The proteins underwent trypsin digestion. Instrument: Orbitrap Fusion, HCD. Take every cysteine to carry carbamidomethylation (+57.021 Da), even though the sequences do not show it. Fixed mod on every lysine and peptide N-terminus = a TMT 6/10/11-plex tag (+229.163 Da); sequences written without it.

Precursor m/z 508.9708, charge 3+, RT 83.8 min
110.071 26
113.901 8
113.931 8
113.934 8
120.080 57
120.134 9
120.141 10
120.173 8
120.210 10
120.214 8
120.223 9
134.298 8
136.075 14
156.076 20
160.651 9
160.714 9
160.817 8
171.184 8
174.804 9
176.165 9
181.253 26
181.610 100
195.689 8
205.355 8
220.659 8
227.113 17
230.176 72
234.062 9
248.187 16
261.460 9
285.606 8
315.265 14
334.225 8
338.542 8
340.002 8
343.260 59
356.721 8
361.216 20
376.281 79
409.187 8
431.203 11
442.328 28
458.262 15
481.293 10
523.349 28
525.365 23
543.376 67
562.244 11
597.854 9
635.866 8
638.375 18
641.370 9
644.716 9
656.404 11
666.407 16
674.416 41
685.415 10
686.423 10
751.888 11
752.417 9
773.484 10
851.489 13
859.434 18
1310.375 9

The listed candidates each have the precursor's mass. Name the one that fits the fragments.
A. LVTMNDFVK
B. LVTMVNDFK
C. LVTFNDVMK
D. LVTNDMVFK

Option B: LVTMVNDFK. Ion types: b and y; matched: 6 for A, 10 for B, 5 for C and 5 for D.

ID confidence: secure
Ion assignments:
120.080 Imm-F
315.265 a1
343.260 b1
376.281 y1
442.328 b2
523.349 y2
525.365 b3-H2O
543.376 b3
638.375 y3
656.404 b4-H2O
674.416 b4
752.417 y4
773.484 b5
851.489 y5